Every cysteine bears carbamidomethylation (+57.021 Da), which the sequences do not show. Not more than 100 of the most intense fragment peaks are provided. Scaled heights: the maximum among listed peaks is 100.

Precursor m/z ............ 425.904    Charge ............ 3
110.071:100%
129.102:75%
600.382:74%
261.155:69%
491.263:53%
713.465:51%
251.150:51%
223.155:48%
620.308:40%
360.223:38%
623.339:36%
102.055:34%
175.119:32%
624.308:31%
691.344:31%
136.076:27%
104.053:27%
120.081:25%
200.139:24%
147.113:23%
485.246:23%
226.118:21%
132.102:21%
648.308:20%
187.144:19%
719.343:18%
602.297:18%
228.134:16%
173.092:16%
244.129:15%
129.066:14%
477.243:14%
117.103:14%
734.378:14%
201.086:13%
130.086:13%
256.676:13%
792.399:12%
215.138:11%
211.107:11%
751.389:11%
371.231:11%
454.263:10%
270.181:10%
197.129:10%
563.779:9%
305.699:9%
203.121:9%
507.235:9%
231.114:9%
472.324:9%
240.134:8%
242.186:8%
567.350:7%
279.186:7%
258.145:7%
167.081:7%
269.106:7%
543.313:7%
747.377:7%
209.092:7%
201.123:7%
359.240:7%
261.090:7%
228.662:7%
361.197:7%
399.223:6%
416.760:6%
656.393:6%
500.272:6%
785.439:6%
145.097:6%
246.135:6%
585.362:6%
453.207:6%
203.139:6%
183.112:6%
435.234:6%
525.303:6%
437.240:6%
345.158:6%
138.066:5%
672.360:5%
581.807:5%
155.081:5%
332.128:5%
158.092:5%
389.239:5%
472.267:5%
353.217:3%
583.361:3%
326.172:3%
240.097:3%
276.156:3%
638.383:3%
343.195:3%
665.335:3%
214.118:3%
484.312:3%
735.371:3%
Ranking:
* LKELTAEMVNK, probability 99%
Chemical formula: C55H98N14O18S | Bond coverage: 10 of 10 | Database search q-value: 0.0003 | Measured neutral mass: 1274.690 Da
Peak labels:
147.113  y1
261.155  y2
360.223  y3
491.263  y4
246.135  y4++
620.308  y5
691.344  y6
792.399  y7
581.807  y10++
242.186  b2
371.231  b3
484.312  b4
585.362  b5
656.393  b6
785.439  b7
129.102  y1-H2O
130.086  y1-NH3
244.129  y2-NH3
343.195  y3-NH3
602.297  y5-H2O
353.217  b3-H2O
567.350  b5-H2O
638.383  b6-H2O
332.128  int AEM
345.158  int MVN
102.055  Imm-E
104.053  Imm-M

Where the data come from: Salivary glands of four mature females per species dissected, sonicated in extraction buffer, centrifuged; reduced, alkylated, 2D Clean-Up Kit, in-solution trypsin digestion; nanoLC-ESI Q Exactive Plus, positive mode. Sample details: material: salivary glands (mature females); extract: soluble protein, trypsin digest. Digestion protease: trypsin. Instrument used: Q Exactive Plus.